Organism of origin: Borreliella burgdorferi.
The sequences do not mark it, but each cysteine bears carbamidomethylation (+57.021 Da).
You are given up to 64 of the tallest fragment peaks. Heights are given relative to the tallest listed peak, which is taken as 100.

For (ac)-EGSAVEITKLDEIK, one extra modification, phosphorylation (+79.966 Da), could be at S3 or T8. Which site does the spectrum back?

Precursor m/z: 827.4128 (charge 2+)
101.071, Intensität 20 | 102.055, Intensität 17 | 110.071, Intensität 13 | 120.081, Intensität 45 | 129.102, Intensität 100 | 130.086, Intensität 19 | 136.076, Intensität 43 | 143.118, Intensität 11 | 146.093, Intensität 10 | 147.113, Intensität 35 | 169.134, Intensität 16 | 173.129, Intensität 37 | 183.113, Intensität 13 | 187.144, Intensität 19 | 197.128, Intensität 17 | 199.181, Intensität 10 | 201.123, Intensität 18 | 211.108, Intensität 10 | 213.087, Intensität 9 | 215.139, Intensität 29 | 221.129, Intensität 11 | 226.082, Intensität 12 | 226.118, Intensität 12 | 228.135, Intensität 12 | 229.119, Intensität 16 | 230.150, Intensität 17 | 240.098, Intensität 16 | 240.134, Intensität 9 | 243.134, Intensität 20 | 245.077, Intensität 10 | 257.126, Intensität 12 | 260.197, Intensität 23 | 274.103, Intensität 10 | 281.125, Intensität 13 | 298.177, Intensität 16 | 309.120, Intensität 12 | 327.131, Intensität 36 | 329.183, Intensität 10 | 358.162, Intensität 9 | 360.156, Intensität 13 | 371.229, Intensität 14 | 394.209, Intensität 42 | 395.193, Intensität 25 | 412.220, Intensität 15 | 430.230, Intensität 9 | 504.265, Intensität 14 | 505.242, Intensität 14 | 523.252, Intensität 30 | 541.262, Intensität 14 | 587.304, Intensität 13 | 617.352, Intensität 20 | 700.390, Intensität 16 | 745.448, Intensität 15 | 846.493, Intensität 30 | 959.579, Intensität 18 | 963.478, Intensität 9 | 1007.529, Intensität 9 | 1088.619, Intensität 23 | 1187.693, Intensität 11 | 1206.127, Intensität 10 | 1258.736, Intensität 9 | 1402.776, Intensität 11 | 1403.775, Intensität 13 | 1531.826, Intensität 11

The modification must be on S3, not on T8, to fit y7 at 846.493, y8 at 959.579 and y9 at 1088.619. It is on S3, making the peptide (ac)-EGS(ph)AVEITKLDEIK.

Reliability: near certain
Fragment matches:
m/z 147.113: y1
m/z 260.197: y2
m/z 504.265: y4
m/z 617.352: y5
m/z 745.448: y6
m/z 846.493: y7
m/z 959.579: y8
m/z 1088.619: y9
m/z 1187.693: y10
m/z 1258.736: y11
m/z 129.102: y1-H2O
m/z 130.086: y1-NH3
m/z 371.229: y3-H2O
m/z 102.055: E immonium